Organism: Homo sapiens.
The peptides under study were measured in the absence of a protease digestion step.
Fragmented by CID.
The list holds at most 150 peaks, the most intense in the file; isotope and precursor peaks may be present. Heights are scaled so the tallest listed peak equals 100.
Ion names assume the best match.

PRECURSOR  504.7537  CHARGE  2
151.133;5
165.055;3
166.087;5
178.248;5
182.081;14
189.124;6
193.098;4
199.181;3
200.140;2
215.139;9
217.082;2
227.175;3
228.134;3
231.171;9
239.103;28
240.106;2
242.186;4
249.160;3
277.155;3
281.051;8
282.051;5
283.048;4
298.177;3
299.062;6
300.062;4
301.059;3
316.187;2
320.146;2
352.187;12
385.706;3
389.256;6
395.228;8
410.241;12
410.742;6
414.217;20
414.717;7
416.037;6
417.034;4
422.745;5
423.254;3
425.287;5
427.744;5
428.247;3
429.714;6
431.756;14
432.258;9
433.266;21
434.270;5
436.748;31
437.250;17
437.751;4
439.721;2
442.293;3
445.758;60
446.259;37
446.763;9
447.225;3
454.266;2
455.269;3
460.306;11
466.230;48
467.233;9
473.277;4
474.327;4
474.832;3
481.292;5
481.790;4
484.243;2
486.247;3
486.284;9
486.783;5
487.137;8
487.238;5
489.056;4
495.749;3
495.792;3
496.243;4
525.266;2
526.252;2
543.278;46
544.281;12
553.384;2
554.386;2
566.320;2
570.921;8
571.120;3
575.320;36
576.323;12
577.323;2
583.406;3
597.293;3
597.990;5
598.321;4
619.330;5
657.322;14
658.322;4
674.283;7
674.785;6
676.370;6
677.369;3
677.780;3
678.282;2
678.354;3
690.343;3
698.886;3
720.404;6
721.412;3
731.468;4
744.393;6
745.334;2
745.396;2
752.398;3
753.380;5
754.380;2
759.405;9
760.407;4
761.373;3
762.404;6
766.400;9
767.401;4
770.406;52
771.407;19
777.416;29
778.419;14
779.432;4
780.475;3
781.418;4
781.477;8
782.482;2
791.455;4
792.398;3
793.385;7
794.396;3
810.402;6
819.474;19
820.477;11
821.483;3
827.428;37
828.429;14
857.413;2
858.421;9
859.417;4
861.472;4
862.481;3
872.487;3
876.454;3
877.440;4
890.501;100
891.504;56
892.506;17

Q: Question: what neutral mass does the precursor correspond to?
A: 1007.493 Da [(m/z − 1.00728) × 2].

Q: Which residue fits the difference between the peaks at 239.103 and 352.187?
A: The residue mass of leucine or isoleucine (L/I) is 113.084, which matches the gap of 113.084.

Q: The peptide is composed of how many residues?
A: Peptide length = 9 residues.

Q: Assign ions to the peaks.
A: y1 +Y (182.081) | y2 +G (239.103) | y3 +I (352.187) | y4 +N (466.230) | b5 (543.278) | b6 +N (657.322) | b7 +I (770.406) | b8 +G (827.428) | b5-H2O (525.266) | b5-NH3 (526.252) | b7-H2O (752.398) | b7-NH3 (753.380) | b8-NH3 (810.402) | parent-H2O++ (495.749) | parent-NH3++ (496.243) | y2 M+1 (240.106) | y4 M+1 (467.233) | b5 M+1 (544.281) | b6 M+1 (658.322) | b7-NH3 M+1 (754.380) | b7 M+1 (771.407) | b8 M+1 (828.429)

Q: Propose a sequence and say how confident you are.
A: QETAINIGY
Confidence: 0.98